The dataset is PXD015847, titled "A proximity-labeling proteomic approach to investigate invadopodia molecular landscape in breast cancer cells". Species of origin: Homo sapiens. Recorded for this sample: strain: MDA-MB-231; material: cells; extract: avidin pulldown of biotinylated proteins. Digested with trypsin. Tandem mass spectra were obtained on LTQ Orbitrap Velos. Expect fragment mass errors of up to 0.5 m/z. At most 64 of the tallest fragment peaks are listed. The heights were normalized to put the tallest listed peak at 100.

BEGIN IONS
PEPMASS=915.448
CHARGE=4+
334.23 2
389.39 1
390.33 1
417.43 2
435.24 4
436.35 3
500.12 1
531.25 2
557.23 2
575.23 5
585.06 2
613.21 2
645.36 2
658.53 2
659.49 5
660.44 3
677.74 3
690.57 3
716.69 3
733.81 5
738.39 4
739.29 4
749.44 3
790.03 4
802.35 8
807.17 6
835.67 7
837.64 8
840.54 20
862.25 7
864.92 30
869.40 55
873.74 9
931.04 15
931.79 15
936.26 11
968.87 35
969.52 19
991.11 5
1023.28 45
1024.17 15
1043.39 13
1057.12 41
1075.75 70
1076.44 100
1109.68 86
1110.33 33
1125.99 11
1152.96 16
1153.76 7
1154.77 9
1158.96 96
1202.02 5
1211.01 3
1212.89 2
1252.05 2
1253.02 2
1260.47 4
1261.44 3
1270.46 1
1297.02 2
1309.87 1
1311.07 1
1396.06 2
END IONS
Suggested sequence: GEFTGTYITAVTATSNEIKES(ph)PLHGTQNTINKR [45%] / GEFTGTYITAVTATS(ph)NEIKESPLHGTQNTINKR [15%] / GEFTGTYITAVT(ph)ATSNEIKESPLHGTQNTINKR [5%] / GEFTGTYITAVTAT(ph)SNEIKESPLHGTQNTINKR [5%]
Ion assignments (top candidate): b3 (334.23); b4 (435.24); b6-18 (575.23); b7-18 (738.39); y19^3 (749.44); y22^3 (840.54); b8 (869.40); y23^3 or y7 (873.74); y25^3 (931.04); y26^3 (968.87); y17^2 (1023.28); y29^3 (1075.75); y30^3 (1109.68); y22-98^2 (1211.01)